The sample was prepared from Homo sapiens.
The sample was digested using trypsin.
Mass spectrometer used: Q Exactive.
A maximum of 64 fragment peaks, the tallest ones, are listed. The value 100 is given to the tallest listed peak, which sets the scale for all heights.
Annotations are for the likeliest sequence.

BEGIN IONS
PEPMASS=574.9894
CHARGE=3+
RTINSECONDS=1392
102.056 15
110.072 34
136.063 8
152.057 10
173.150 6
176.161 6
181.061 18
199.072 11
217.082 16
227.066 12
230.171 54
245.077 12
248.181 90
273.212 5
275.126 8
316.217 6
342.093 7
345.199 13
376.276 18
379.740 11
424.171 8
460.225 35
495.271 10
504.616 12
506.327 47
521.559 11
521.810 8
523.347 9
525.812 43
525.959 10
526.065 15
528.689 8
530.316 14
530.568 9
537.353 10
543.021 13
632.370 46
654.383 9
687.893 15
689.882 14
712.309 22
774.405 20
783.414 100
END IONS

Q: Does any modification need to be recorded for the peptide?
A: Yes. Modification entry: a TMT 6/10/11-plex tag on the N-terminus, a TMT 6/10/11-plex tag on K5 and a TMT 6/10/11-plex tag on K8.

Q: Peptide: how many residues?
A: The peptide has 8 residues.

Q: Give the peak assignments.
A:
110.072	H immonium
230.171	whole tag
345.199	b1
376.276	y1
460.225	b2
506.327	y4^2
523.347	y2
632.370	y6^2
654.383	y3
689.882	y7^2
712.309	b4

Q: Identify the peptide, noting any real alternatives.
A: {"(tmt)-DDHDK(tmt)MFK(tmt)": "99%"}